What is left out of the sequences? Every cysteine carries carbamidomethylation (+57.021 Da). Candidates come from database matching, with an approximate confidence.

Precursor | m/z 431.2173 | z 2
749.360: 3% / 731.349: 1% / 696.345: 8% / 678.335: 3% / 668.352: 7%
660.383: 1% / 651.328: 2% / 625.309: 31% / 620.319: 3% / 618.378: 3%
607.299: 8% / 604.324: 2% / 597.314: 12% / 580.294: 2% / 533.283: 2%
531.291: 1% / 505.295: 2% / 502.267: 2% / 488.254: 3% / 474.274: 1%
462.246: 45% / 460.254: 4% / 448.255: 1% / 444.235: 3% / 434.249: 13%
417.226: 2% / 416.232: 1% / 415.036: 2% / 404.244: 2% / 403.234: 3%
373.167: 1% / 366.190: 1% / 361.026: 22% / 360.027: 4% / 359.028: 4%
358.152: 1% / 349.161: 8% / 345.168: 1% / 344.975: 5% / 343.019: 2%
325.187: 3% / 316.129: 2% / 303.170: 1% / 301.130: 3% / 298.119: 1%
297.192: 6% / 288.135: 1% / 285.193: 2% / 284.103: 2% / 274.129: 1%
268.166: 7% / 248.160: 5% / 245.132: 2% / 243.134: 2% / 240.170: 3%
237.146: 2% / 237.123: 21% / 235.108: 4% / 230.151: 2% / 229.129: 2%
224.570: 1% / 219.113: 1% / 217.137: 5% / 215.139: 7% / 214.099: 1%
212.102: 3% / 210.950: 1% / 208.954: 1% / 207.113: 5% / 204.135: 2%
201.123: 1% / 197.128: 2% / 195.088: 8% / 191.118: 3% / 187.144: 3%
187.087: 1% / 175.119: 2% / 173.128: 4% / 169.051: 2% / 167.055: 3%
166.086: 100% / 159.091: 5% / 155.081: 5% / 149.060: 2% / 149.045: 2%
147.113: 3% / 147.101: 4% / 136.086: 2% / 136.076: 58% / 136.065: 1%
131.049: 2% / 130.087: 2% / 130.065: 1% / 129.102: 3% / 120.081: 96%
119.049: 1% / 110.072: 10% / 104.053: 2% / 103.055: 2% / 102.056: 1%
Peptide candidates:
1. HGPGLYAF, 95%
Modifications: none; Formula: C42H56N10O10; Theoretical neutral mass: 860.4181 Da; Matched intensity: 71%; Bond coverage: 5 of 7; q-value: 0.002; Source protein: Flagellar radial spoke protein 1 (RSP1, Q27YU0); Residues: 587-594; Organism: Chlamydomonas reinhardtii; Neutral mass: 860.420 Da; Stretches of unproven order: H1-G2, P3-G4
Peak annotations: y1 166.086, imm(F) 120.081, imm(Y) 136.076, b5 462.246, b6 625.309, y2 237.123, a5 434.249, a6 597.314, imm(H) 110.072, b2 195.088, b4 349.161, b6-H2O 607.299, b7 696.345, a7 668.352, int(PGL) 268.166, int(YA-CO) 207.113, int(GP) 155.081, int(YA) 235.108, int(GPG) 212.102, b5-H2O 444.235, b7-H2O 678.335, int(GPGL) 325.187, int(PGLYA) 502.267, b3-H2O 274.129, y2-H2O 219.113

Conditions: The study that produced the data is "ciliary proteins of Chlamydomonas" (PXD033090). The sample under study is from Chlamydomonas reinhardtii. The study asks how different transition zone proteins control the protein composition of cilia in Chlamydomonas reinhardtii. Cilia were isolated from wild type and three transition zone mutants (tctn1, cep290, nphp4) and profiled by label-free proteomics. Sample details: strain: 21gr (CC-1690, mt+); genotype: wild type; material: cilia. enzyme=trypsin. Peptides were fragmented with HCD and the spectra were recorded on Q Exactive HF.